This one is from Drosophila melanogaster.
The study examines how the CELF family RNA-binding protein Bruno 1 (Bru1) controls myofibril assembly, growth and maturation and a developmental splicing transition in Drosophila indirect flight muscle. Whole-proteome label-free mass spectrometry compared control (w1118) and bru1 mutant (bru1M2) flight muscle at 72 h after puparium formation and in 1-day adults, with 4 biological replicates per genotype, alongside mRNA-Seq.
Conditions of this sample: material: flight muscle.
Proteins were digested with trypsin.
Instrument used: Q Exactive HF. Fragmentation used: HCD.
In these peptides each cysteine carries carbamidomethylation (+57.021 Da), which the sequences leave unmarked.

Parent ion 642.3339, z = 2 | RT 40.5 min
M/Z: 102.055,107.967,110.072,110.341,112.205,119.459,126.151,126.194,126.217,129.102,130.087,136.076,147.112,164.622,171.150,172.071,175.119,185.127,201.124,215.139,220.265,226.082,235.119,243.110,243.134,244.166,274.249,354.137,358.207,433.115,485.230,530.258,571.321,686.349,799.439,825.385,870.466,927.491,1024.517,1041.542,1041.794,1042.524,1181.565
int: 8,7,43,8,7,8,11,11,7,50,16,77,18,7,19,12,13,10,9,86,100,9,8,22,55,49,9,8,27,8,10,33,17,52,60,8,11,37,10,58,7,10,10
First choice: IENGALDNVNPK, very strong
Chemical formula: C54H90N16O20
Monoisotopic mass: 1282.6517 Da
Mass error: +1.2 ppm
Explained intensity: 58%
Cleavages seen: 9 of 11
Organism: Drosophila melanogaster
Peaks accounted for: 102.055 (Imm-E), 129.102 (y1-H2O), 130.087 (y1-NH3), 147.112 (y1), 172.071 (internal NG), 185.127 (internal AL), 215.139 (a2), 243.110 (internal NGA), 243.134 (b2), 244.166 (y2), 358.207 (y3), 485.230 (b5), 571.321 (y5), 686.349 (y6), 799.439 (y7), 870.466 (y8), 927.491 (y9), 1024.517 (y10-NH3), 1041.542 (y10)